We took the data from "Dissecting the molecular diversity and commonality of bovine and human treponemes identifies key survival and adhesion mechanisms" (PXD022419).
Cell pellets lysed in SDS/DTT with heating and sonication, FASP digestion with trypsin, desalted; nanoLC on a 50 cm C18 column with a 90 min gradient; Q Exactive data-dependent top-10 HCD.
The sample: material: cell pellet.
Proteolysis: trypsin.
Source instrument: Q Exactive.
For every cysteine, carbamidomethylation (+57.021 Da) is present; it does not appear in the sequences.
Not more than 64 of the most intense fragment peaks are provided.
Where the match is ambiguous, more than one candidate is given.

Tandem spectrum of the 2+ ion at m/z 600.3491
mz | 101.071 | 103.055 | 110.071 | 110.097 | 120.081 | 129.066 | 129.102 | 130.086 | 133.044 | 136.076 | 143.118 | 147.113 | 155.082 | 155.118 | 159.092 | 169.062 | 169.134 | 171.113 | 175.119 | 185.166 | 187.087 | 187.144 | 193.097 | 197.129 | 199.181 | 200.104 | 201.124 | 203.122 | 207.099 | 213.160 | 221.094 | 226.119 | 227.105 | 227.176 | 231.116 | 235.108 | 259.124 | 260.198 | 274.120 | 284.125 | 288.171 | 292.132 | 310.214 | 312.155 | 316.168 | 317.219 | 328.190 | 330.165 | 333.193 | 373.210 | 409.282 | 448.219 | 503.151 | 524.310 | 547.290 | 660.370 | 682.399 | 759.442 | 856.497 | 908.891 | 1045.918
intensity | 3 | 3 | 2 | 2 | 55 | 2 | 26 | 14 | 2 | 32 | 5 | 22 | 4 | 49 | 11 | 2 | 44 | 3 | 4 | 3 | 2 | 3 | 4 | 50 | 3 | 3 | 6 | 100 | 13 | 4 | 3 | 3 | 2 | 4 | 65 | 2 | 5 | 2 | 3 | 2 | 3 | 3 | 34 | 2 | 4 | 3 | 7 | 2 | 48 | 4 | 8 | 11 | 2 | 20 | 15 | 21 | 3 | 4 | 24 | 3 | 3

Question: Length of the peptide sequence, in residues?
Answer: 10 amino acid residues.

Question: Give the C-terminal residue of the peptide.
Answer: Lysine, i.e. K.

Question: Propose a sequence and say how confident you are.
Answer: VMIPVIVDWK 0.99

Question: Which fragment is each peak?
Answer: 203.12 a2+, 231.12 b2+, 197.13 int. PV, 333.19 y2+, 169.13 int. PV-CO, 310.21 int. IPV, 129.10 y1-H2O+, 856.50 y7+, 147.11 y1+, 660.37 y5+, 524.31 int. PVIVD, 547.29 y4+, 130.09 y1-NH3+, 448.22 y3+, 159.09 immonium W, 409.28 int. PVIV, 328.19 int. IVD, 213.16 int. VI, 759.44 y6+, 316.17 y2-NH3+, 185.17 int. VI-CO

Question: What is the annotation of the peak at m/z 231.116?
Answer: m/z 231.116 is labelled b2+, which refers to the first 2 residues (VM), charge 1+.

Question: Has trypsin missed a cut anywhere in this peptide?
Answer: No missed sites.

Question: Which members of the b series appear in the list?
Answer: b2.